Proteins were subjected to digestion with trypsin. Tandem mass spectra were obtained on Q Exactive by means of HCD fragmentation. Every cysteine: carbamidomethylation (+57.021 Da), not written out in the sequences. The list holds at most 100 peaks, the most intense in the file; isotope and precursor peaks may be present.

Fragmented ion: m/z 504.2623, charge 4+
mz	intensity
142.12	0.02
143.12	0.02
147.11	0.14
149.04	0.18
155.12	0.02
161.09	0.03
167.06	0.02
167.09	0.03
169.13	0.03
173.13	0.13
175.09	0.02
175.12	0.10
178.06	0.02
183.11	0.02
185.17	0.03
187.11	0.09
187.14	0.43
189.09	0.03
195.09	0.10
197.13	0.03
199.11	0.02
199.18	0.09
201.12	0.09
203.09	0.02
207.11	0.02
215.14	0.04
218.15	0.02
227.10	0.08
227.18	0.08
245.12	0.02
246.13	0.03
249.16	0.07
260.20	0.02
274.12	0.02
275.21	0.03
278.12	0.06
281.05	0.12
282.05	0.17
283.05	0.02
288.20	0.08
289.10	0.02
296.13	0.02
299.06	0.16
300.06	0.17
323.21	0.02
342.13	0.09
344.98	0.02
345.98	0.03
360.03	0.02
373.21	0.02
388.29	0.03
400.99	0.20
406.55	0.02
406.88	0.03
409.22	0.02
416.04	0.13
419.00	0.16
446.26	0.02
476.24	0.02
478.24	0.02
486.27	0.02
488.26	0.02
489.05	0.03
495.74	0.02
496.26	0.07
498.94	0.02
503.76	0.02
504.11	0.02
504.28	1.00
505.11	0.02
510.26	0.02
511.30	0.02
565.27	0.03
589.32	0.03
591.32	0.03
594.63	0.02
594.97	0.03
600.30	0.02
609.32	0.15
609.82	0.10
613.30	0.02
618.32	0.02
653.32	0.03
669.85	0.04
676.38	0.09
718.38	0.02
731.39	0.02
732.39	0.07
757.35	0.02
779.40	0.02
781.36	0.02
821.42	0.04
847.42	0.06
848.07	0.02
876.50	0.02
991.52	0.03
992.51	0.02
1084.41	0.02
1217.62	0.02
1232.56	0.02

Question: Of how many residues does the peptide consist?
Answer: The peptide has 18 residues.

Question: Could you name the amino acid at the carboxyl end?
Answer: Lysine, written K.

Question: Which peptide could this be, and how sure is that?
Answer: TIGHTVTSPEDTVCQLKK, probability 99%

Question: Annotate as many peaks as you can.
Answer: y1 = 147.11; y2 = 275.21; y3 = 388.29; y5 = 676.38; y7 = 876.50; y8 = 991.52; y8++ = 496.26; y10 = 1217.62; y10++ = 609.32; y10+++ = 406.55; b2 = 215.14; b4 = 409.22; b5 = 510.26; y10-H2O++ = 600.30; b2-H2O = 197.13; b6-H2O = 591.32; b8-H2O = 779.40; a2 = 187.14; internal-GHT = 296.13; internal-PED = 342.13; y10++ 13C = 609.82

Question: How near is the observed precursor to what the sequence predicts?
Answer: m/z (calc) = 504.2623; error = 0.0 ppm.

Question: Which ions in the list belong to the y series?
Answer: y1, y2, y3, y5, y7, y8 and y10.

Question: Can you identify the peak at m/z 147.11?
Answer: The peak at m/z 147.11 is y1: the last residue (K), charge 1+.